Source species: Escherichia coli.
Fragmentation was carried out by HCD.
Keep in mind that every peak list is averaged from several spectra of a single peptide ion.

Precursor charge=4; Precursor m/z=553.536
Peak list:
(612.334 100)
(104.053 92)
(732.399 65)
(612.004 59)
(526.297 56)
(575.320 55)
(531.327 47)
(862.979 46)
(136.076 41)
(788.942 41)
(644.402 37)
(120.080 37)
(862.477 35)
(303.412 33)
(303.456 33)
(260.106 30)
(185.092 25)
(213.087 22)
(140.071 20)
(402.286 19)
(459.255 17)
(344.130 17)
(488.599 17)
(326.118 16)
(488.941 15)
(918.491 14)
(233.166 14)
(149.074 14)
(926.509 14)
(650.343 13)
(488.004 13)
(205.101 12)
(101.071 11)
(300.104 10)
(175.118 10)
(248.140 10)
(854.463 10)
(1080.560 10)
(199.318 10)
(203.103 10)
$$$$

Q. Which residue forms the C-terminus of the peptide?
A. Arginine [R].

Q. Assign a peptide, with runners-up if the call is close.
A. E(-18.01)TM(+15.99)QFLNDRLASYLEKVR (prob. 99%)

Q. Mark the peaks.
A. imm(Q) = 101.071, imm(M) = 104.053, imm(F) = 120.080, imm(Y) = 136.076, y1 = 175.118, a2 = 185.092, b2 = 213.087, y3 = 402.286, y12^3 = 488.599, y12^3 isotope = 488.941, y13^3 = 526.297, y4 = 531.327, y14^3 = 575.320, y5 = 644.402, y12^2 = 732.399, y13^2 = 788.942, y14^2 = 862.477, y14^2 isotope = 862.979, y15^2 = 926.509

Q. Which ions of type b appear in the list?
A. b2.

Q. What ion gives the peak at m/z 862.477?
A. m/z 862.477 is y14^2: the last 14 residues (FLNDRLASYLEKVR), charge 2+.

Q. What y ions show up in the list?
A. y1, y3, y4, y5, y12, y13, y14 and y15.